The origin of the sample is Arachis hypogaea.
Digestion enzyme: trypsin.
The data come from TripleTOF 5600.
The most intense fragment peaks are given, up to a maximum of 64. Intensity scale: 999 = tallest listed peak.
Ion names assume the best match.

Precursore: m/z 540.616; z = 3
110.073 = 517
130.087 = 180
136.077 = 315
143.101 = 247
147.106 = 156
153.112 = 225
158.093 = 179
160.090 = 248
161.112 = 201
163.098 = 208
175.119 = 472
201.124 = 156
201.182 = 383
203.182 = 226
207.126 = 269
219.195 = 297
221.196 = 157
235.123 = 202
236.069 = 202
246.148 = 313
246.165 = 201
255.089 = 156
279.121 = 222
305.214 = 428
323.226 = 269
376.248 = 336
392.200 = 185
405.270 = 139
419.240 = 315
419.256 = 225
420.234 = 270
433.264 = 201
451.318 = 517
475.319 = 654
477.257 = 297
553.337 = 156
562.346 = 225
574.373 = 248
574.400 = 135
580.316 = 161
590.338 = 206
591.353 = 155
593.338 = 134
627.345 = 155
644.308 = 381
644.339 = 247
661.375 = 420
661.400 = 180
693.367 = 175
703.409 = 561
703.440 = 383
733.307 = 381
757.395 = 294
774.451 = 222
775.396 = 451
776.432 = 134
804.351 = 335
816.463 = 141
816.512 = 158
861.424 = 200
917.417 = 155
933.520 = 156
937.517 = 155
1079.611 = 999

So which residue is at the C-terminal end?
It is arginine (R).

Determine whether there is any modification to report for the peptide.
Yes. On the peptide: an iTRAQ 8-plex tag on the N-terminus.

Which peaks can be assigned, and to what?
175.119: y1 +R, 733.307: y6, 804.351: y7 +A, 917.417: y8 +L, 376.248: b1 +[iTRAQ8plex]-A, 475.319: b2 +V, 703.440: b4 +VE, 816.512: b5 +L, 158.093: y1-NH3, 305.214: intact tag

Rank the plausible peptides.
  [iTRAQ8plex]-AVVELANEEDAR - very high, 99%

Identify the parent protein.
Ubiquitin-like domain-containing protein (Ahy_A03g011105, A0A445DPL4), residues 483 to 494 (shared; other genes: 1).

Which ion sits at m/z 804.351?
Ion: y7. m/z: 804.351. Corresponds to the last 7 residues (ANEEDAR), charge 1+.

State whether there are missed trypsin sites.
None were missed.